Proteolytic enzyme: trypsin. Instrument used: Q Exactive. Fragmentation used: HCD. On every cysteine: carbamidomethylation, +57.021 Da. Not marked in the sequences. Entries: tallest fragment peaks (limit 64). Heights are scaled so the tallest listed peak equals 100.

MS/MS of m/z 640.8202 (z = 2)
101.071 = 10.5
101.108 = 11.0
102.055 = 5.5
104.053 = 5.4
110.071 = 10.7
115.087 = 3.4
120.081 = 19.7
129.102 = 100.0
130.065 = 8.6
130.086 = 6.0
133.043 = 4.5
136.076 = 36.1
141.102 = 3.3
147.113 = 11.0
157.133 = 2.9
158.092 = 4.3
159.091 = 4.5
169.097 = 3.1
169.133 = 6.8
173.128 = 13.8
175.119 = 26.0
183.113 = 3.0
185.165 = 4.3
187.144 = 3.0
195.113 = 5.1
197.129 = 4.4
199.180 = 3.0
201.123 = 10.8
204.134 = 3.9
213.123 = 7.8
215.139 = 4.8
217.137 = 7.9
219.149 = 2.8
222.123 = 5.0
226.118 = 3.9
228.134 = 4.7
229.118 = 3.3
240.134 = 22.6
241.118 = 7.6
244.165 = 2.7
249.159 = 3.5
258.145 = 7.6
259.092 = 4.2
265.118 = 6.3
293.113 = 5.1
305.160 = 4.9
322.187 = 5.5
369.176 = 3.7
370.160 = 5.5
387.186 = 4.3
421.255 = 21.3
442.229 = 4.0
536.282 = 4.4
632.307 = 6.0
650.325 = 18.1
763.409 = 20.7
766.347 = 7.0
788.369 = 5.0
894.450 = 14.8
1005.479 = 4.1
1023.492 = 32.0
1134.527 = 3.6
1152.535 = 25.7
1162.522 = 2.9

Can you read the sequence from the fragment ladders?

The precursor at m/z 640.8202, charge 2+, has a neutral mass of 1279.626 Da.

The y ions, taken from the C-terminus, build up from water plus a proton (19.018):
y1 175.119: +156.101 = R
y2 322.187: +147.068 = F
y3 421.255: +99.068 = V
y4 536.282: +115.027 = D
y5 650.325: +114.043 = N
y6 763.409: +113.084 = L/I
y7 894.450: +131.041 = M
y8 1023.492: +129.042 = E
y9 1152.535: +129.043 = E
MH+ minus the last y ion: 128.10 = K

b series, reading in from the N-terminus, initial value a proton (1.007):
b2 258.145: +257.138 = a gap that fits E + K, or R + T (order open)
b3 387.186: +129.041 = E

KEEMLNDVFR is the matched peptide, and its calculated mass is 1279.623 Da. The masses do not tell L from I, so that choice is not read from the ladders.

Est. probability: 99%
Fragment matches:
101.108 a1
102.055 imm(E)
104.053 imm(M)
120.081 imm(F)
158.092 y1-NH3
175.119 y1
228.134 internal-LN
240.134 b2-H2O
241.118 b2-NH3
258.145 b2
259.092 internal-EE
305.160 y2-NH3
322.187 y2
369.176 b3-H2O
370.160 b3-NH3
387.186 b3
421.255 y3
442.229 internal-LNDV
536.282 y4
632.307 p-NH3++
650.325 y5
763.409 y6
894.450 y7
1005.479 y8-H2O
1023.492 y8
1134.527 y9-H2O
1152.535 y9